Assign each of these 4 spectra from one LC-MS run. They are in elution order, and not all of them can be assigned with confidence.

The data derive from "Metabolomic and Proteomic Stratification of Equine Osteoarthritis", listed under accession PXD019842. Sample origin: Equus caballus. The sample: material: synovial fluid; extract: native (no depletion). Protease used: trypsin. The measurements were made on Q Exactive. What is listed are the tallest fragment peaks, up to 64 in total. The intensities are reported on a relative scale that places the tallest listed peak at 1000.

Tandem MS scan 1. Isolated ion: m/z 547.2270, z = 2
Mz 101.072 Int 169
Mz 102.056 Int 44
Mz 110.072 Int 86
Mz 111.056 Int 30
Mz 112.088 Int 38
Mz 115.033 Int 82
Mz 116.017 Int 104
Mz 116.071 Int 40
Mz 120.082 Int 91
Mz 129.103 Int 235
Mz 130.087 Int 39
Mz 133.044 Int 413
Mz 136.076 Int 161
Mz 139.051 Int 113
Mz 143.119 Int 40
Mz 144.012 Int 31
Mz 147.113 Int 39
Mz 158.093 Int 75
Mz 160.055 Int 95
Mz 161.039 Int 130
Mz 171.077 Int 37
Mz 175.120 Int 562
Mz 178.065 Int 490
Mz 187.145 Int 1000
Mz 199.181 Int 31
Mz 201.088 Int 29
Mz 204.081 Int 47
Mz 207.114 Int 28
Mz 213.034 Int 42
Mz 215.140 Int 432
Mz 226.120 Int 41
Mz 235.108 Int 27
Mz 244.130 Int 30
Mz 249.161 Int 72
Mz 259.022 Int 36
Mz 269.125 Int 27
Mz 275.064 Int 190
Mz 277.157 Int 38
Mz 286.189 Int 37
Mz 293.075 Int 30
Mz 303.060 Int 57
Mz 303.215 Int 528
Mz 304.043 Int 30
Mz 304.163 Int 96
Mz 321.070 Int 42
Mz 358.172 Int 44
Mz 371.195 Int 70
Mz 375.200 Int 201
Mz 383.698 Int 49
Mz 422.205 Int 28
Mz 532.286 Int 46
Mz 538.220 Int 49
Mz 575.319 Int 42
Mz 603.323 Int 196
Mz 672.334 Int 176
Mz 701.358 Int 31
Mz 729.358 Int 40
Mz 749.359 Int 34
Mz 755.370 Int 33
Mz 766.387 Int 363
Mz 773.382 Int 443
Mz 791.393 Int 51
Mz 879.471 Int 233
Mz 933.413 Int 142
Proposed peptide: C[+57.0215]C[+57.0215]TD[-18.0106]SLAER (85%)
Assignments:
Mz 101.072 Int 169 <n/a>
Mz 102.056 Int 44 <E immonium>
Mz 110.072 Int 86 <n/a>
Mz 111.056 Int 30 <n/a>
Mz 112.088 Int 38 <R-NH3 immonium>
Mz 115.033 Int 82 <n/a>
Mz 116.017 Int 104 <n/a>
Mz 116.071 Int 40 <n/a>
Mz 120.082 Int 91 <n/a>
Mz 129.103 Int 235 <n/a>
Mz 130.087 Int 39 <n/a>
Mz 133.044 Int 413 <a1>
Mz 136.076 Int 161 <n/a>
Mz 139.051 Int 113 <n/a>
Mz 143.119 Int 40 <n/a>
Mz 144.012 Int 31 <n/a>
Mz 147.113 Int 39 <n/a>
Mz 158.093 Int 75 <y1-NH3>
Mz 160.055 Int 95 <n/a>
Mz 161.039 Int 130 <n/a>
Mz 171.077 Int 37 <n/a>
Mz 175.120 Int 562 <y1>
Mz 178.065 Int 490 <n/a>
Mz 187.145 Int 1000 <n/a>
Mz 199.181 Int 31 <n/a>
Mz 201.088 Int 29 <n/a>
Mz 204.081 Int 47 <n/a>
Mz 207.114 Int 28 <n/a>
Mz 213.034 Int 42 <n/a>
Mz 215.140 Int 432 <n/a>
Mz 226.120 Int 41 <n/a>
Mz 235.108 Int 27 <n/a>
Mz 244.130 Int 30 <n/a>
Mz 249.161 Int 72 <n/a>
Mz 259.022 Int 36 <n/a>
Mz 269.125 Int 27 <n/a>
Mz 275.064 Int 190 <n/a>
Mz 277.157 Int 38 <n/a>
Mz 286.189 Int 37 <n/a>
Mz 293.075 Int 30 <a2>
Mz 303.060 Int 57 <b2-H2O>
Mz 303.215 Int 528 <n/a>
Mz 304.043 Int 30 <n/a>
Mz 304.163 Int 96 <y2>
Mz 321.070 Int 42 <b2>
Mz 358.172 Int 44 <y3-NH3>
Mz 371.195 Int 70 <n/a>
Mz 375.200 Int 201 <y3>
Mz 383.698 Int 49 <n/a>
Mz 422.205 Int 28 <n/a>
Mz 532.286 Int 46 <n/a>
Mz 538.220 Int 49 <parent-H2O 2+>
Mz 575.319 Int 42 <y5>
Mz 603.323 Int 196 <n/a>
Mz 672.334 Int 176 <y6>
Mz 701.358 Int 31 <n/a>
Mz 729.358 Int 40 <n/a>
Mz 749.359 Int 34 <n/a>
Mz 755.370 Int 33 <y7-H2O>
Mz 766.387 Int 363 <n/a>
Mz 773.382 Int 443 <y7>
Mz 791.393 Int 51 <n/a>
Mz 879.471 Int 233 <n/a>
Mz 933.413 Int 142 <y8>

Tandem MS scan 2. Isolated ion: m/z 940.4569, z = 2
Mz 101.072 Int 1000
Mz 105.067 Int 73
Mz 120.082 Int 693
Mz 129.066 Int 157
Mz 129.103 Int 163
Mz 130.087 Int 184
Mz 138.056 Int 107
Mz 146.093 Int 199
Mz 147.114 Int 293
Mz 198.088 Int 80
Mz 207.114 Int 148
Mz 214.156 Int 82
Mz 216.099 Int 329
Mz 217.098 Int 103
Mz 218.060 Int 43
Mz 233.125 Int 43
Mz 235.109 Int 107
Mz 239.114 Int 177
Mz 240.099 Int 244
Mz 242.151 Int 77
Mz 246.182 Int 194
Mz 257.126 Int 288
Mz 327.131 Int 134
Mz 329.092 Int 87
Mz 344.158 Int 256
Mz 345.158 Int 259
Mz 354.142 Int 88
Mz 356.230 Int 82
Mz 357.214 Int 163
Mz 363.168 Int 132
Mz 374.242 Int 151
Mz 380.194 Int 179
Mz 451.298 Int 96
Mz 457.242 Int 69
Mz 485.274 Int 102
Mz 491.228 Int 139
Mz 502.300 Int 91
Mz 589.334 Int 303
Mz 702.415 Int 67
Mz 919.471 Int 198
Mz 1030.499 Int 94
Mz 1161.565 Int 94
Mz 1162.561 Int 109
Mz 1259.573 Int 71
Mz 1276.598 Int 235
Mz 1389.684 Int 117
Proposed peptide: FSQQLNN[+0.9840]QGC[+57.0215]LSQQVK (60%) / FSQQLN[+0.9840]NQGC[+57.0215]LSQQVK (25%) / FSQQLNNQ[+0.9840]GC[+57.0215]LSQQVK (15%)
Assignments under the best match:
Mz 101.072 Int 1000 <Q immonium>
Mz 105.067 Int 73 <n/a>
Mz 120.082 Int 693 <F immonium>
Mz 129.066 Int 157 <n/a>
Mz 129.103 Int 163 <y1-H2O>
Mz 130.087 Int 184 <y1-NH3>
Mz 138.056 Int 107 <n/a>
Mz 146.093 Int 199 <n/a>
Mz 147.114 Int 293 <y1>
Mz 198.088 Int 80 <internal-SQ-H2O>
Mz 207.114 Int 148 <a2>
Mz 214.156 Int 82 <internal-QL-CO>
Mz 216.099 Int 329 <internal-SQ>
Mz 217.098 Int 103 <b2-H2O>
Mz 218.060 Int 43 <internal-GC[+57.0215]>
Mz 233.125 Int 43 <n/a>
Mz 235.109 Int 107 <b2>
Mz 239.114 Int 177 <n/a>
Mz 240.099 Int 244 <n/a>
Mz 242.151 Int 77 <internal-QL>
Mz 246.182 Int 194 <y2>
Mz 257.126 Int 288 <internal-QQ>
Mz 327.131 Int 134 <n/a>
Mz 329.092 Int 87 <n/a>
Mz 344.158 Int 256 <internal-SQQ>
Mz 345.158 Int 259 <b3-H2O>
Mz 354.142 Int 88 <n/a>
Mz 356.230 Int 82 <y3-H2O>
Mz 357.214 Int 163 <y3-NH3>
Mz 363.168 Int 132 <b3>
Mz 374.242 Int 151 <y3>
Mz 380.194 Int 179 <n/a>
Mz 451.298 Int 96 <n/a>
Mz 457.242 Int 69 <internal-SQQL>
Mz 485.274 Int 102 <y4-NH3>
Mz 491.228 Int 139 <b4>
Mz 502.300 Int 91 <y4>
Mz 589.334 Int 303 <y5>
Mz 702.415 Int 67 <y6>
Mz 919.471 Int 198 <y8>
Mz 1030.499 Int 94 <y9-NH3>
Mz 1161.565 Int 94 <n/a>
Mz 1162.561 Int 109 <y10>
Mz 1259.573 Int 71 <y11-NH3>
Mz 1276.598 Int 235 <y11>
Mz 1389.684 Int 117 <y12>

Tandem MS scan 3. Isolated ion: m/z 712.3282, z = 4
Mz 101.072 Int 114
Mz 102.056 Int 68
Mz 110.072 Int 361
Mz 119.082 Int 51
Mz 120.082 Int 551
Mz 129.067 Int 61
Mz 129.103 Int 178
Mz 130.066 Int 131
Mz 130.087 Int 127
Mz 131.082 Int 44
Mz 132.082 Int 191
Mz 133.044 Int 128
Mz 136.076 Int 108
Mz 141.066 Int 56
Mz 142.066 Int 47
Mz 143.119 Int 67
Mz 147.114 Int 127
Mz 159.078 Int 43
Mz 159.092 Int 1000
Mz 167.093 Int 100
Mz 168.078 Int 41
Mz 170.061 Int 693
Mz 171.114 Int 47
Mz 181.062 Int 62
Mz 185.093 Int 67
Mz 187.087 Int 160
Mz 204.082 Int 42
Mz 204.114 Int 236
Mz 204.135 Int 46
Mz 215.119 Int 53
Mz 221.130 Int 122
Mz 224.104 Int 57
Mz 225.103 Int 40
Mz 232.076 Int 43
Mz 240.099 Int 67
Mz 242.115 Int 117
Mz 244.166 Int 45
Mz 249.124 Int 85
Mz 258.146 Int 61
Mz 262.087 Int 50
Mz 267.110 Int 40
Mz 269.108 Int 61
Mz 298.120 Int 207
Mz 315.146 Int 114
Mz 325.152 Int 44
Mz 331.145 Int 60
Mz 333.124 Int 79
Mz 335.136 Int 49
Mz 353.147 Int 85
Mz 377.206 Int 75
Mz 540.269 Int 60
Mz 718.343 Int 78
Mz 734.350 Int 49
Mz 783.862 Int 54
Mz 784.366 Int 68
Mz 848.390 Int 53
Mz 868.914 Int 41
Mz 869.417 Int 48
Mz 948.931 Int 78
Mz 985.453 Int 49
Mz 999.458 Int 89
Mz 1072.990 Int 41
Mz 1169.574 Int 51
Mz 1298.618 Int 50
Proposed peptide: WQQGTTFTC[+57.0215]AVMHEALHNH[+57.0215]YTEK (75%)
Assignments:
Mz 101.072 Int 114 <Q immonium>
Mz 102.056 Int 68 <E immonium>
Mz 110.072 Int 361 <H immonium>
Mz 119.082 Int 51 <n/a>
Mz 120.082 Int 551 <F immonium>
Mz 129.067 Int 61 <n/a>
Mz 129.103 Int 178 <y1-H2O>
Mz 130.066 Int 131 <n/a>
Mz 130.087 Int 127 <y1-NH3>
Mz 131.082 Int 44 <internal-GT-CO>
Mz 132.082 Int 191 <n/a>
Mz 133.044 Int 128 <C(cam) immonium>
Mz 136.076 Int 108 <Y immonium>
Mz 141.066 Int 56 <internal-GT-H2O>
Mz 142.066 Int 47 <n/a>
Mz 143.119 Int 67 <internal-AV-CO>
Mz 147.114 Int 127 <y1>
Mz 159.078 Int 43 <internal-GT>
Mz 159.092 Int 1000 <W immonium>
Mz 167.093 Int 100 <n/a>
Mz 168.078 Int 41 <n/a>
Mz 170.061 Int 693 <n/a>
Mz 171.114 Int 47 <internal-AV>
Mz 181.062 Int 62 <n/a>
Mz 185.093 Int 67 <n/a>
Mz 187.087 Int 160 <n/a>
Mz 204.082 Int 42 <internal-C[+57.0215]A-CO>
Mz 204.114 Int 236 <n/a>
Mz 204.135 Int 46 <n/a>
Mz 215.119 Int 53 <n/a>
Mz 221.130 Int 122 <internal-TF-CO>
Mz 224.104 Int 57 <n/a>
Mz 225.103 Int 40 <n/a>
Mz 232.076 Int 43 <internal-C[+57.0215]A>
Mz 240.099 Int 67 <n/a>
Mz 242.115 Int 117 <n/a>
Mz 244.166 Int 45 <n/a>
Mz 249.124 Int 85 <internal-TF>
Mz 258.146 Int 61 <y2-H2O>
Mz 262.087 Int 50 <internal-TC[+57.0215]>
Mz 267.110 Int 40 <internal-HE>
Mz 269.108 Int 61 <internal-MH>
Mz 298.120 Int 207 <b2-NH3>
Mz 315.146 Int 114 <b2>
Mz 325.152 Int 44 <n/a>
Mz 331.145 Int 60 <internal-C[+57.0215]AV>
Mz 333.124 Int 79 <internal-TC[+57.0215]A>
Mz 335.136 Int 49 <n/a>
Mz 353.147 Int 85 <n/a>
Mz 377.206 Int 75 <y3>
Mz 540.269 Int 60 <y4>
Mz 718.343 Int 78 <y11 2+>
Mz 734.350 Int 49 <y5>
Mz 783.862 Int 54 <y12 2+>
Mz 784.366 Int 68 <y12 2+ iso1>
Mz 848.390 Int 53 <y6>
Mz 868.914 Int 41 <y14 2+>
Mz 869.417 Int 48 <y14 2+ iso1>
Mz 948.931 Int 78 <y15 2+>
Mz 985.453 Int 49 <y7>
Mz 999.458 Int 89 <y16 2+>
Mz 1072.990 Int 41 <y17 2+>
Mz 1169.574 Int 51 <y9>
Mz 1298.618 Int 50 <y10>

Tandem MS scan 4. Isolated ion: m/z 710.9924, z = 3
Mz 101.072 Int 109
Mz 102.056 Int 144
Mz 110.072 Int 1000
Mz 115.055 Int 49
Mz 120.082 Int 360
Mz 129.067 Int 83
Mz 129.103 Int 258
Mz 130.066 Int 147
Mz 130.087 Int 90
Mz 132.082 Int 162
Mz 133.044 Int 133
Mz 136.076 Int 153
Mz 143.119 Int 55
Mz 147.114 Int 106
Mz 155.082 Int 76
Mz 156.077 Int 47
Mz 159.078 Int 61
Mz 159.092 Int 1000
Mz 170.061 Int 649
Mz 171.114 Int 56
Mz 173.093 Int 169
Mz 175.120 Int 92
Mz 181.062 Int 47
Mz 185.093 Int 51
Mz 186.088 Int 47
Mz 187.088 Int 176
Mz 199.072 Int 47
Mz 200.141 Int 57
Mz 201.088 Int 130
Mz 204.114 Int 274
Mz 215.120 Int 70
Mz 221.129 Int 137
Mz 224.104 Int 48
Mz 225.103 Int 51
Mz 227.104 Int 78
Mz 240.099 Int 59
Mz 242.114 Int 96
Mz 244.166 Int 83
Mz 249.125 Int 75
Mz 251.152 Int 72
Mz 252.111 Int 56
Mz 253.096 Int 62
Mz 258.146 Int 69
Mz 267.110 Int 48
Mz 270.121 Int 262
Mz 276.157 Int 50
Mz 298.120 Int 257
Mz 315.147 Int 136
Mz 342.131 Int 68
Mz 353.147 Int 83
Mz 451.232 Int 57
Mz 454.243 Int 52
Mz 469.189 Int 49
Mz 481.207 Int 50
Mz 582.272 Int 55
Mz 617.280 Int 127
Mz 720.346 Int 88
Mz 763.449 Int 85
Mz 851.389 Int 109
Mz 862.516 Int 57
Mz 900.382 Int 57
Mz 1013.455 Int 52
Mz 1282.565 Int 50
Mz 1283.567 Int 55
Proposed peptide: WQQGTTFTC[+57.0215]AVMHEALHN (90%)
Assignments:
Mz 101.072 Int 109 <Q immonium>
Mz 102.056 Int 144 <E immonium>
Mz 110.072 Int 1000 <H immonium>
Mz 115.055 Int 49 <n/a>
Mz 120.082 Int 360 <F immonium>
Mz 129.067 Int 83 <n/a>
Mz 129.103 Int 258 <n/a>
Mz 130.066 Int 147 <n/a>
Mz 130.087 Int 90 <n/a>
Mz 132.082 Int 162 <n/a>
Mz 133.044 Int 133 <C(cam) immonium>
Mz 136.076 Int 153 <n/a>
Mz 143.119 Int 55 <n/a>
Mz 147.114 Int 106 <n/a>
Mz 155.082 Int 76 <n/a>
Mz 156.077 Int 47 <n/a>
Mz 159.078 Int 61 <n/a>
Mz 159.092 Int 1000 <W immonium>
Mz 170.061 Int 649 <n/a>
Mz 171.114 Int 56 <n/a>
Mz 173.093 Int 169 <n/a>
Mz 175.120 Int 92 <n/a>
Mz 181.062 Int 47 <n/a>
Mz 185.093 Int 51 <n/a>
Mz 186.088 Int 47 <n/a>
Mz 187.088 Int 176 <n/a>
Mz 199.072 Int 47 <n/a>
Mz 200.141 Int 57 <n/a>
Mz 201.088 Int 130 <n/a>
Mz 204.114 Int 274 <n/a>
Mz 215.120 Int 70 <n/a>
Mz 221.129 Int 137 <n/a>
Mz 224.104 Int 48 <n/a>
Mz 225.103 Int 51 <n/a>
Mz 227.104 Int 78 <n/a>
Mz 240.099 Int 59 <n/a>
Mz 242.114 Int 96 <n/a>
Mz 244.166 Int 83 <n/a>
Mz 249.125 Int 75 <n/a>
Mz 251.152 Int 72 <n/a>
Mz 252.111 Int 56 <y2-H2O>
Mz 253.096 Int 62 <y2-NH3>
Mz 258.146 Int 69 <n/a>
Mz 267.110 Int 48 <n/a>
Mz 270.121 Int 262 <y2>
Mz 276.157 Int 50 <n/a>
Mz 298.120 Int 257 <b2-NH3>
Mz 315.147 Int 136 <b2>
Mz 342.131 Int 68 <n/a>
Mz 353.147 Int 83 <n/a>
Mz 451.232 Int 57 <internal-HEAL>
Mz 454.243 Int 52 <y4>
Mz 469.189 Int 49 <internal-MHEA>
Mz 481.207 Int 50 <n/a>
Mz 582.272 Int 55 <n/a>
Mz 617.280 Int 127 <n/a>
Mz 720.346 Int 88 <y6>
Mz 763.449 Int 85 <n/a>
Mz 851.389 Int 109 <y7>
Mz 862.516 Int 57 <n/a>
Mz 900.382 Int 57 <n/a>
Mz 1013.455 Int 52 <n/a>
Mz 1282.565 Int 50 <y11>
Mz 1283.567 Int 55 <y11 iso1>